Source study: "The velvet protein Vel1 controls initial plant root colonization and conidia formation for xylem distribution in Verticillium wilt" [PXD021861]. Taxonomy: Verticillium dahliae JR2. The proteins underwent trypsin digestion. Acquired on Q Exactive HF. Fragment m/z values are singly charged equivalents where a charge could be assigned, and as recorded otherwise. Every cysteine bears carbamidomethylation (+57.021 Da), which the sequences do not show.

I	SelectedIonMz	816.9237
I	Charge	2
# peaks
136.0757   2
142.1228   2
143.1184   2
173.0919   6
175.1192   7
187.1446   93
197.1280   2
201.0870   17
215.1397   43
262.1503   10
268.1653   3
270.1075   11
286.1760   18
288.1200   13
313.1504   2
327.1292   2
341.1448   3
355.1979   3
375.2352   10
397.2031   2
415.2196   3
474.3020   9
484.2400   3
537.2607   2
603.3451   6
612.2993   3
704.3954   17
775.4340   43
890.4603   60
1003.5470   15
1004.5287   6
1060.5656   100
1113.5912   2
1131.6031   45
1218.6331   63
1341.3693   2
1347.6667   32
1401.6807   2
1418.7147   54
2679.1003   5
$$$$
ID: TIAESAGLDATEVLSR
Probability: 0.99
Formula: C68H117N19O27
Monoisotopic mass: 1631.8366 Da
Error: -2.3 ppm
Intensity explained: 95%
Backbone bonds with an ion: 14 of 15
Stretches of unproven order: T1-I2
Peaks accounted for:
- y1, 175.12
- y2, 262.15
- y3, 375.24
- y4, 474.30
- y5, 603.35
- y6, 704.40
- y7, 775.43
- y8, 890.46
- y9, 1003.55
- y10, 1060.57
- y11, 1131.60
- y12, 1218.63
- y13, 1347.67
- y14, 1418.71
- b2, 215.14
- b3, 286.18
- b4, 415.22
- y11-18, 1113.59
- y14-17, 1401.68
- b2-18, 197.13
- b3-18, 268.17
- b5-18, 484.24
- b7-18, 612.30
- a2, 187.14
- int. AT, 173.09
- int. AE, 201.09
- int. AES-18, 270.11
- int. AES, 288.12